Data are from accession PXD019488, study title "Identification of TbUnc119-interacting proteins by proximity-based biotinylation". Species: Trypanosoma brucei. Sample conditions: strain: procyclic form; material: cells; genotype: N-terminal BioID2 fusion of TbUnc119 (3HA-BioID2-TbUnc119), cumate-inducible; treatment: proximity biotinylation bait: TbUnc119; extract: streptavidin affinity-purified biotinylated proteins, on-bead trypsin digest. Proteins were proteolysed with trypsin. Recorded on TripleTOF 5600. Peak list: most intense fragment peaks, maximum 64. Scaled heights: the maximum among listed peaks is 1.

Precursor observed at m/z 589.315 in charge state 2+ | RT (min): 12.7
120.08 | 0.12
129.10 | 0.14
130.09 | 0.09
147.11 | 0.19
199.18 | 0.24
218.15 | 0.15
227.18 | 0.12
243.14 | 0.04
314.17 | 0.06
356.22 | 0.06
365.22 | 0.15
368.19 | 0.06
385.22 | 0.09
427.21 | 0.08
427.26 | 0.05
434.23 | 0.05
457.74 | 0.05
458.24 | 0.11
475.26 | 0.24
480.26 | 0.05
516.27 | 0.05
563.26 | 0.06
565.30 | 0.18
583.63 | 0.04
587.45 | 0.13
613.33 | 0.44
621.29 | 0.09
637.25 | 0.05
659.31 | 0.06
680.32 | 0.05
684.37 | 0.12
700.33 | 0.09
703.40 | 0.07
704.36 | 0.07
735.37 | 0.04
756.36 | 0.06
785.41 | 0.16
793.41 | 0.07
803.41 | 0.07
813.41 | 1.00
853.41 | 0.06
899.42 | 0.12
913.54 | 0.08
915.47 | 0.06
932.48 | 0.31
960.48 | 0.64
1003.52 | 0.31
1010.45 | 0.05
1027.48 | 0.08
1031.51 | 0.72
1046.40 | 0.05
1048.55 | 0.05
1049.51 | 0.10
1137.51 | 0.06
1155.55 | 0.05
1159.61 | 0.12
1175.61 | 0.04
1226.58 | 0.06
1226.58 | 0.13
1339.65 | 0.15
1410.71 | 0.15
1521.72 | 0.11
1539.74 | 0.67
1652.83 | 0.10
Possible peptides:
  LDRLDAEFAK, high, 99%
Modifications: none
Chemical formula: C52H84N14O17
Monoisotopic mass: 1176.6139 Da
Share of listed intensity explained: 57%
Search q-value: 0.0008
Taxon: Trypanosoma brucei
Measured neutral mass: 1176.615 Da
Explained peaks: 147.11 -> y1, 218.15 -> y2, 365.22 -> y3, 565.30 -> y5, 680.32 -> y6, 793.41 -> y7, 475.26 -> y8²⁺, 385.22 -> b3, 613.33 -> b5, 684.37 -> b6, 813.41 -> b7, 960.48 -> b8, 1031.51 -> b9, 516.27 -> b9²⁺, 129.10 -> y1-H2O, 130.09 -> y1-NH3, 932.48 -> y8-NH3, 368.19 -> b3-NH3, 785.41 -> a7, 1003.52 -> a9, 120.08 -> immonium F